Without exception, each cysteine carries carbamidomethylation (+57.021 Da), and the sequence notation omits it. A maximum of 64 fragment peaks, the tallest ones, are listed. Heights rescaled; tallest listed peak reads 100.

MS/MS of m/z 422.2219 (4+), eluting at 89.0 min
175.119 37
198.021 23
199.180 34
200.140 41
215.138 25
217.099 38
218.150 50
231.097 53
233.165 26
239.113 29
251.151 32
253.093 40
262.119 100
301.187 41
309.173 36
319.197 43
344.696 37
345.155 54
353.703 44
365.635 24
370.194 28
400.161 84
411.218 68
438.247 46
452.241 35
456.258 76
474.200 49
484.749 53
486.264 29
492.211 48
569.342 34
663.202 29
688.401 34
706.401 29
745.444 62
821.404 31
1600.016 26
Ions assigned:
200.140: y2-H2O
218.150: y2
231.097: internal-TE
239.113: internal-HT
251.151: internal-HI
253.093: internal-DH
262.119: b2
301.187: y3-H2O
319.197: y3
344.696: y6-H2O++
345.155: b3-H2O
353.703: y6++
400.161: internal-FDH
411.218: y7++
438.247: y4-H2O
456.258: y4
474.200: b4-H2O
484.749: y8++
492.211: b4
569.342: y5
706.401: y6
Proposed sequence: FNTEIIFDHIHTAK
Estimated confidence: confident
Mods: none; Theoretical neutral mass: 1684.8573 Da; Intensity explained: 67%; Bond coverage: 9 of 13; Protein's organism: Cupriavidus metallidurans; Neutral mass: 1684.858 Da; Order taken from the database: F1-N2, T3-E4, A13-K14

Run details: The biological material was derived from Cupriavidus metallidurans CH34. enzyme=trypsin. Which instrument and fragmentation? Orbitrap Exploris 480 and HCD.